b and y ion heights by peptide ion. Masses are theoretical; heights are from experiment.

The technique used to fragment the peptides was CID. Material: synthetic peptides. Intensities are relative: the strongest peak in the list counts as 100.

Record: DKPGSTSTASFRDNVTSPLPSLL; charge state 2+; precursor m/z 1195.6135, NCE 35
1138.100 / 100.0 <y22++>
1074.053 / 62.0 <y21++>
981.482 / 44.0 <b19++>
1130.066 / 36.0 <b22++>
1350.628 / 20.0 <b13>
429.271 / 18.0 <y4>
639.408 / 15.0 <y6>
1961.956 / 13.0 <b19>
1563.740 / 12.0 <b15>
1545.827 / 11.0 <y14>
1155.626 / 10.0 <y11>
1751.819 / 10.0 <b17>
726.440 / 9.0 <y7>
1040.599 / 8.0 <y10>
1073.524 / 8.0 <b21++>
1664.787 / 8.0 <b16>
827.487 / 7.0 <y8>
859.460 / 7.0 <y16++>
1235.601 / 7.0 <b12>
845.400 / 6.0 <b9>
1025.526 / 6.0 <y20++>
1079.500 / 6.0 <b11>
1311.727 / 6.0 <y12>
1458.795 / 6.0 <y13>
1616.864 / 6.0 <y15>
1804.944 / 6.0 <y17>
876.413 / 4.0 <b17++>
924.940 / 4.0 <b18++>
1030.008 / 4.0 <b20++>
1717.912 / 4.0 <y16>
673.315 / 3.0 <b7>
1464.671 / 3.0 <b14>
1905.992 / 3.0 <y18>
542.355 / 2.0 <y5>
774.363 / 2.0 <b8>
932.432 / 2.0 <b10>
782.374 / 1.0 <b15++>
926.556 / 1.0 <y9>
1993.024 / 1.0 <y19>

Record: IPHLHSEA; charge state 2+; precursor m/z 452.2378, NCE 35
347.169 / 100.0 <y6++>
395.696 / 51.0 <y7++>
443.188 / 35.0 <y4>
407.714 / 27.0 <b7++>
693.331 / 11.0 <y6>
598.346 / 7.0 <b5>
790.384 / 6.0 <y7>
211.144 / 4.0 <b2>
306.130 / 4.0 <y3>
343.193 / 3.0 <b6++>
556.273 / 3.0 <y5>
685.378 / 3.0 <b6>
219.098 / 1.0 <y2>

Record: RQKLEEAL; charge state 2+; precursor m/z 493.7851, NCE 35
428.238 / 100.0 <b7++>
655.389 / 33.0 <b5>
285.167 / 28.0 <b2>
784.431 / 23.0 <b6>
526.346 / 20.0 <b4>
392.719 / 19.0 <b6++>
413.262 / 17.0 <b3>
203.139 / 10.0 <y2>
328.198 / 9.0 <b5++>
332.182 / 7.0 <y3>
855.468 / 7.0 <b7>
461.224 / 3.0 <y4>
702.403 / 3.0 <y6>
574.308 / 2.0 <y5>
830.462 / 1.0 <y7>

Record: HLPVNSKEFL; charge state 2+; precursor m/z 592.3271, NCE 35
933.504 / 100.0 <y8>
251.150 / 54.0 <b2>
526.780 / 22.0 <b9++>
523.798 / 6.0 <y9++>
561.314 / 4.0 <b5>
776.441 / 4.0 <b7>
447.271 / 3.0 <b4>
453.246 / 3.0 <b8++>
1046.588 / 3.0 <y9>
279.170 / 2.0 <y2>
467.256 / 2.0 <y8++>
648.346 / 2.0 <b6>
737.383 / 2.0 <y6>
536.308 / 1.0 <y4>
905.484 / 1.0 <b8>

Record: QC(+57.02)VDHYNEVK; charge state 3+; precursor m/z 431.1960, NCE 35
452.712 / 100.0 <y7++>
502.246 / 86.8 <y8++>
246.181 / 79.1 <y2>
503.192 / 47.2 <b4>
395.198 / 45.0 <y6++>
523.703 / 37.4 <b8++>
652.330 / 22.0 <y5>
573.238 / 15.4 <b9++>
489.267 / 13.2 <y4>
147.113 / 8.8 <y1>
582.261 / 7.7 <y9++>
388.165 / 5.5 <b3>
402.161 / 5.5 <b6++>
289.096 / 4.4 <b2>
375.224 / 4.4 <y3>
245.137 / 3.3 <y4++>
320.629 / 3.3 <b5++>
326.669 / 2.2 <y5++>
459.182 / 2.2 <b7++>

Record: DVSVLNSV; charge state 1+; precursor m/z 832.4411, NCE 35
715.362 / 100.0 <b7>
514.287 / 61.0 <b5>
628.330 / 42.0 <b6>
618.346 / 28.0 <y6>
432.245 / 24.0 <y4>
401.203 / 20.0 <b4>
531.314 / 14.0 <y5>
302.135 / 3.0 <b3>
319.161 / 3.0 <y3>
717.414 / 1.0 <y7>

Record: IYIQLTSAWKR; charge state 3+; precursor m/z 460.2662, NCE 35
551.822 / 100.0 <y9++>
633.354 / 45.0 <y10++>
277.155 / 17.0 <b2>
495.280 / 11.0 <y8++>
431.251 / 8.0 <y7++>
374.709 / 3.0 <y6++>
390.239 / 2.0 <b3>
647.362 / 2.0 <y5>
324.185 / 1.0 <y5++>

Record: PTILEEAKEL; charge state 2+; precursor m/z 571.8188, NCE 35
506.271 / 100.0 <b9++>
199.108 / 53.0 <b2>
754.398 / 25.0 <b7>
882.493 / 22.0 <b8>
831.446 / 20.0 <y7>
718.362 / 18.0 <y6>
944.530 / 17.0 <y8>
554.318 / 15.0 <b5>
1011.536 / 14.0 <b9>
460.277 / 13.0 <y4>
312.192 / 11.0 <b3>
589.319 / 11.0 <y5>
683.361 / 11.0 <b6>
425.276 / 10.0 <b4>
389.239 / 7.0 <y3>
441.750 / 5.0 <b8++>
1045.578 / 5.0 <y9>
261.145 / 2.0 <y2>
295.163 / 2.0 <y5++>
472.769 / 1.0 <y8++>

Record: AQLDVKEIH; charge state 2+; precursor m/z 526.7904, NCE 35
427.243 / 100.0 <y7++>
853.478 / 60.0 <y7>
449.256 / 50.0 <b8++>
740.394 / 36.0 <y6>
897.504 / 27.0 <b8>
200.103 / 26.0 <b2>
625.367 / 23.0 <y5>
269.161 / 20.0 <y2>
156.077 / 14.0 <y1>
370.701 / 11.0 <y6++>
491.272 / 11.0 <y8++>
328.192 / 8.0 <b6++>
784.420 / 7.0 <b7>

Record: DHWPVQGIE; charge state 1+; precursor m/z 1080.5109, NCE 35
642.346 / 100.0 <y6>
828.425 / 50.7 <y7>
439.172 / 32.4 <b3>
933.458 / 25.3 <b8>
763.352 / 16.9 <b6>
635.294 / 11.3 <b5>
820.374 / 11.3 <b7>
446.225 / 8.5 <y4>
965.484 / 5.6 <y8>
536.225 / 2.8 <b4>

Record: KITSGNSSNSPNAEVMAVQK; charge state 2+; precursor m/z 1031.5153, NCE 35
1086.561 / 100.0 <y10>
1173.593 / 49.0 <y11>
1486.713 / 42.0 <b15>
976.469 / 40.0 <b10>
1787.859 / 37.0 <b18>
1374.668 / 33.0 <y13>
1387.645 / 33.0 <b14>
1461.700 / 33.0 <y14>
576.317 / 32.0 <y5>
675.386 / 31.0 <y6>
889.437 / 29.0 <b9>
1287.636 / 29.0 <y12>
1688.791 / 28.0 <b17>
958.463 / 25.0 <b19++>
1617.754 / 25.0 <b16>
445.277 / 24.0 <y4>
844.899 / 23.0 <b17++>
804.428 / 21.0 <y7>
374.240 / 17.0 <y3>
1258.602 / 16.0 <b13>
1719.797 / 16.0 <y17>
967.468 / 15.0 <y19++>
910.926 / 14.0 <y18++>
894.433 / 12.0 <b18++>
1632.765 / 12.0 <y16>
809.380 / 11.0 <b16++>
1187.565 / 11.0 <b12>
688.362 / 10.0 <b7>
875.466 / 10.0 <y8>
601.330 / 9.0 <b6>
743.860 / 9.0 <b15++>
1575.743 / 9.0 <y15>
775.394 / 8.0 <b8>
694.326 / 7.0 <b14++>
989.508 / 7.0 <y9>
1820.844 / 7.0 <y18>
430.266 / 6.0 <b4>
487.287 / 3.0 <b5>
629.805 / 3.0 <b13++>
644.322 / 3.0 <y12++>
687.838 / 3.0 <y13++>
860.402 / 3.0 <y17++>
343.234 / 2.0 <b3>
731.354 / 2.0 <y14++>
816.886 / 2.0 <y16++>
1915.918 / 2.0 <b19>
537.265 / 1.0 <b11++>
543.784 / 1.0 <y10++>

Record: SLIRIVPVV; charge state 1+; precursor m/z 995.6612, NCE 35
470.309 / 100.0 <b4>
682.461 / 89.0 <y6>
878.582 / 57.0 <b8>
583.393 / 43.0 <b5>
314.207 / 15.0 <y3>
413.276 / 11.0 <y4>
795.545 / 10.0 <y7>
779.514 / 6.0 <b7>
526.360 / 2.0 <y5>
908.629 / 2.0 <y8>

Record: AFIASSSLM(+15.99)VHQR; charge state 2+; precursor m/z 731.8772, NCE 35
1060.520 / 100.0 <y9>
973.488 / 88.6 <y8>
566.282 / 87.2 <y10++>
622.824 / 84.3 <y11++>
886.456 / 80.0 <y7>
440.236 / 77.1 <y3>
686.340 / 74.3 <y5>
1160.577 / 67.1 <b11>
1131.557 / 65.7 <y10>
539.305 / 64.3 <y4>
303.178 / 40.0 <y2>
799.424 / 40.0 <y6>
332.197 / 37.1 <b3>
530.764 / 37.1 <y9++>
1288.635 / 32.9 <b12>
696.359 / 31.4 <y12++>
1023.518 / 28.6 <b10>
664.330 / 27.1 <b7>
924.450 / 21.4 <b9>
403.234 / 17.1 <b4>
219.113 / 12.9 <b2>
487.248 / 11.4 <y8++>
490.266 / 10.0 <b5>
1244.642 / 10.0 <y11>
577.298 / 8.6 <b6>
580.792 / 8.6 <b11++>
644.821 / 8.6 <b12++>
443.732 / 7.1 <y7++>
400.216 / 5.7 <y6++>
777.414 / 5.7 <b8>

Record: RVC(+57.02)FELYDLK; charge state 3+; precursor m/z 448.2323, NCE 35
538.287 / 100.0 <y4>
651.371 / 98.9 <y5>
346.663 / 93.2 <b5++>
403.205 / 89.8 <b6++>
416.207 / 71.6 <b3>
692.318 / 63.6 <b5>
326.189 / 39.8 <y5++>
563.276 / 34.1 <b4>
542.250 / 20.5 <b8++>
484.737 / 15.9 <b7++>
375.224 / 14.8 <y3>
390.711 / 12.5 <y6++>
598.792 / 12.5 <b9++>
260.197 / 11.4 <y2>
269.647 / 11.4 <y4++>
780.414 / 11.4 <y6>
256.177 / 9.1 <b2>
282.142 / 9.1 <b4++>
464.245 / 8.0 <y7++>
208.607 / 6.8 <b3++>
805.403 / 6.8 <b6>
147.113 / 4.5 <y1>
593.794 / 4.5 <y9++>
130.602 / 3.4 <y2++>
544.260 / 3.4 <y8++>